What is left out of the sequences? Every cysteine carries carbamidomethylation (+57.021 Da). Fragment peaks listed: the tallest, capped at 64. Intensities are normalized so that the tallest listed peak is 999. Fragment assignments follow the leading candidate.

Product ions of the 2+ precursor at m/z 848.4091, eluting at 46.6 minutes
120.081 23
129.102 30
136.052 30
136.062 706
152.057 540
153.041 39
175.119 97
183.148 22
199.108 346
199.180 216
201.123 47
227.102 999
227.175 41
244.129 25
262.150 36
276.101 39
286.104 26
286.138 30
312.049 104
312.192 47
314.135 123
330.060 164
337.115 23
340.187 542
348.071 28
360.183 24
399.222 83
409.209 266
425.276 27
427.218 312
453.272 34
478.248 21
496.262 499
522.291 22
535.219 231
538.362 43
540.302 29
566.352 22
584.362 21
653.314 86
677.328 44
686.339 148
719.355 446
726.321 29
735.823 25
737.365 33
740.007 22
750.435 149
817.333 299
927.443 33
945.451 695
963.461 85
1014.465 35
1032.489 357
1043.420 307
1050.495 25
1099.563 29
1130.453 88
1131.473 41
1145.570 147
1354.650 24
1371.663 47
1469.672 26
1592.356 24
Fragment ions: {"175.119": "y1", "199.108": "internal-PE-CO", "199.180": "a2", "201.123": "internal-LS", "227.102": "internal-PE", "227.175": "b2", "262.150": "y2", "314.135": "internal-SPE", "340.187": "internal-LPE", "360.183": "y7-H3PO4^2", "425.276": "a4", "427.218": "internal-PELS", "453.272": "b4", "478.248": "y4-H2O", "496.262": "y4", "538.362": "a5", "566.352": "b5", "653.314": "internal-PELSPE", "686.339": "y13-H3PO4^2", "719.355": "y7-H3PO4", "726.321": "y13-H2O^2", "750.435": "b7", "817.333": "y7", "945.451": "y9-H3PO4", "1032.489": "y10-H3PO4", "1043.420": "y9", "1130.453": "y10", "1145.570": "y11-H3PO4", "1371.663": "y13-H3PO4"}
Interpretation: LLPELSPEPGS(+79.97)PHSR
Confidence in the match: secure, 99%
Modifications: phosphorylation on S11; Chemical formula: C71H115N20O26P; Mass error: +0.4 ppm; Intensity explained: 68%; Backbone bonds with an ion: 9 of 14; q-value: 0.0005; Precursor neutral mass: 1694.804 Da; Residues the ladder does not order: P3-E4, P9-S11, P12-H13

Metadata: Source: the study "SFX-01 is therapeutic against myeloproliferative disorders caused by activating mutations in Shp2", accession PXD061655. This one is from Mus musculus. The sample: material: CD11b+ myeloid bone marrow cells; genotype: Ptpn11 D61G heterozygous; time: 2 h; medium: serum-free medium; extract: TiO2-enriched phosphopeptides. Protein cleavage by trypsin. Data acquired on Q Exactive.